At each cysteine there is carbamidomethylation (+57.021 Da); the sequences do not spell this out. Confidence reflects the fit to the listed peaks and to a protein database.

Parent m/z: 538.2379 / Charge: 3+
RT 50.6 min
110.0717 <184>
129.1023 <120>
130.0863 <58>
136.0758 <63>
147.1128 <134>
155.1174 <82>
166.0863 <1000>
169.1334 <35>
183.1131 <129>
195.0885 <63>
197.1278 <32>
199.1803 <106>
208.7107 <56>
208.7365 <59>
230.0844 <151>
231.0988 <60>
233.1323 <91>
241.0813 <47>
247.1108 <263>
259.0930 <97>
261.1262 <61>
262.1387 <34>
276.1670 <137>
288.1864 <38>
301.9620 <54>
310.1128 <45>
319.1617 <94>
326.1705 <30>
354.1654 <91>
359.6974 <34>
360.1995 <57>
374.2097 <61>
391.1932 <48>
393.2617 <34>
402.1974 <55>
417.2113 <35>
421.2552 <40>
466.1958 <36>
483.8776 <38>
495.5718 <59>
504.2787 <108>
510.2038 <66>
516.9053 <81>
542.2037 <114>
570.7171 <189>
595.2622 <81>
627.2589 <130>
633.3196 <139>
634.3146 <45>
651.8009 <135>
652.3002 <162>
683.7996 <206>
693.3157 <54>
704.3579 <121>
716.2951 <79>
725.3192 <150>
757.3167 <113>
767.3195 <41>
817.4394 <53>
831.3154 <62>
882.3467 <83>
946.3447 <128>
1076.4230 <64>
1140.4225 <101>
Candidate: VM[+15.9949]LLGHDDSYM[+15.9949]GDK
Confidence: 99%
Runners-up: none close
Theoretical neutral mass: 1611.6909 Da
Mass error: +0.6 ppm
Bond coverage: 12 of 13
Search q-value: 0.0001
Order taken from the database: S9-Y10
Peak assignments:
| m/z | ion |
|---|---|
| 247.1108 | b2+ |
| 683.7996 | y12++ |
| 570.7171 | y10++ |
| 110.0717 | immonium H |
| 652.3002 | y12-CH4SO++ isotope |
| 725.3192 | y13-CH4SO++ |
| 651.8009 | y12-CH4SO++ |
| 147.1128 | y1+ |
| 627.2589 | y11++ |
| 183.1131 | b2-CH4SO+ |
| 946.3447 | y8+ |
| 129.1023 | y1-H2O+ |
| 542.2037 | y9++ |
| 757.3167 | y13++ |
| 1140.4225 | y10+ |
| 319.1617 | y3+ |
| 882.3467 | y8-CH4SO+ |
| 595.2622 | y11-CH4SO++ |
| 516.9053 | parent-CH4SO+++ |
| 716.2951 | y6+ |
| 510.2038 | y9-CH4SO++ |
| 1076.4230 | y10-CH4SO+ |
| 136.0758 | immonium Y |
| 831.3154 | y7+ |
| 374.2097 | int(M[+15.9949]LL) |
| 130.0863 | y1-NH3+ |
| 360.1995 | b3+ |
| 402.1974 | y4-CH4SO+ |
| 310.1128 | int(GHD) |
| 767.3195 | y7-CH4SO+ |
| 421.2552 | int(LLGH) |
| 466.1958 | y4+ |
| 262.1387 | y2+ |

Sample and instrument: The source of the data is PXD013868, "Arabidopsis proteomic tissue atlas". Source species: Arabidopsis thaliana. Experimental condition: strain: Columbia-0; genotype: wild type. The proteins had been digested by trypsin. The measurements used Q Exactive HF as the mass spectrometer and HCD for fragmentation.